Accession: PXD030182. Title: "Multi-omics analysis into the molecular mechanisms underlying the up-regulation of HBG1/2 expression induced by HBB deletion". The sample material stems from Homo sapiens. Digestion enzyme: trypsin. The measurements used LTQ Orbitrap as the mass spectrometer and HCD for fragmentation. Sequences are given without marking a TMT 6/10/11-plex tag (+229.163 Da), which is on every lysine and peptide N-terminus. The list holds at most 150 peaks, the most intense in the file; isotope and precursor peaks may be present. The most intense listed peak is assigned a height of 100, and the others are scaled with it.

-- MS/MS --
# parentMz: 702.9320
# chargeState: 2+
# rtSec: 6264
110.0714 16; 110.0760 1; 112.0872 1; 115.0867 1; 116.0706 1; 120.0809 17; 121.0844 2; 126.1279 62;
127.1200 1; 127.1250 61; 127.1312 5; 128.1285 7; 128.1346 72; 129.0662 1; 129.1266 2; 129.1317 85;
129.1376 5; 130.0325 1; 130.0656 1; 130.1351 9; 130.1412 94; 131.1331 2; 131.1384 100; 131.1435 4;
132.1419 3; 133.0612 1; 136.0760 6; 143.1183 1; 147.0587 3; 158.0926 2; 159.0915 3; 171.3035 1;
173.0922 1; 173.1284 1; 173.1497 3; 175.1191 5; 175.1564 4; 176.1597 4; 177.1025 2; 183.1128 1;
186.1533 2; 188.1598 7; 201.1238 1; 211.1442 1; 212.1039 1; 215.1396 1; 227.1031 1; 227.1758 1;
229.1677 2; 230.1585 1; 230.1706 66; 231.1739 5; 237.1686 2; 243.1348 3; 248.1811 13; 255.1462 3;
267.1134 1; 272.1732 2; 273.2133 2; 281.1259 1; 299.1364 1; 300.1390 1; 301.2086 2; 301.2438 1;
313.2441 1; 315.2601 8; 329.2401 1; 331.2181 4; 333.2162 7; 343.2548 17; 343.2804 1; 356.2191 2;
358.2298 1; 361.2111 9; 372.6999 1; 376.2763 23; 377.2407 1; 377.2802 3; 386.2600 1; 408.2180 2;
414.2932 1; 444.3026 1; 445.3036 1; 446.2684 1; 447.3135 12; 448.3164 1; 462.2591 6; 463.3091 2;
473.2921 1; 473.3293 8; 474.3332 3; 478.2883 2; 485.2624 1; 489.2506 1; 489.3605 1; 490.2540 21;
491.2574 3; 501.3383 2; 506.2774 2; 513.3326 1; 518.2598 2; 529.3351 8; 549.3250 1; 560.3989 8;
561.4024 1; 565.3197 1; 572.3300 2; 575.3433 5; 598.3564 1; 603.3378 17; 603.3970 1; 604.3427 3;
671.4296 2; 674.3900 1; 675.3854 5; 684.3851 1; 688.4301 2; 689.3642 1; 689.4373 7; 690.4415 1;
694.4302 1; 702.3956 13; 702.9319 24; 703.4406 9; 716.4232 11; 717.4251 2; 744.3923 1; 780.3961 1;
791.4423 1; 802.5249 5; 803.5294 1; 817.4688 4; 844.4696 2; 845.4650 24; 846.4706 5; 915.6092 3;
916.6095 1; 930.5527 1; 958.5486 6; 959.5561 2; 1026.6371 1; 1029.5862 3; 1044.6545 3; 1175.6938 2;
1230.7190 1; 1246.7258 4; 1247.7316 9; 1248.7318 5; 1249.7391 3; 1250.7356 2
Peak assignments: tag reporter 131.14; tag reporter 130.14; tag reporter 129.13; tag reporter 128.13; intact tag 230.17; tag reporter 126.13; tag reporter 127.13; p++ 702.93; b5 845.47; y1 376.28; b2 490.25; b3 603.34; y2 447.31; b4 716.42; b1 361.21; tag reporter 130.14; y3 560.40; a1 333.22; y4 689.44; tag reporter 128.13; b6 958.55; a2 462.26; tag reporter 127.13; tag reporter 129.14; intact tag isotope 231.17; a3 575.34; y5 802.52; b5 isotope 846.47; a5 817.47; tag reporter 131.14; y6 915.61; b2 isotope 491.26; b7 1029.59; y7 1044.65; y1 isotope 377.28; b3 isotope 604.34; tag reporter isotope 132.14; a4 688.43; b6 isotope 959.56; tag reporter 131.13; internal ELL 356.22; y4-H2O 671.43; tag reporter 129.13; b4 isotope 717.43; y2 isotope 448.32; y3 isotope 561.40; internal ELLE 485.26; y4 isotope 690.44; y5 isotope 803.53; y7-H2O 1026.64; a6 930.55; y6 isotope 916.61; tag reporter 127.12
Top hit: MELLEIAK
Confidence: very strong
Formula: C58[13C]8H115N11[15N]2O17S | Calculated monoisotopic mass: 1403.8464 Da | Precursor mass error: +2.2 ppm | Bond coverage: 7 of 7 | Organism: Homo sapiens | Residues whose order the peaks leave open: none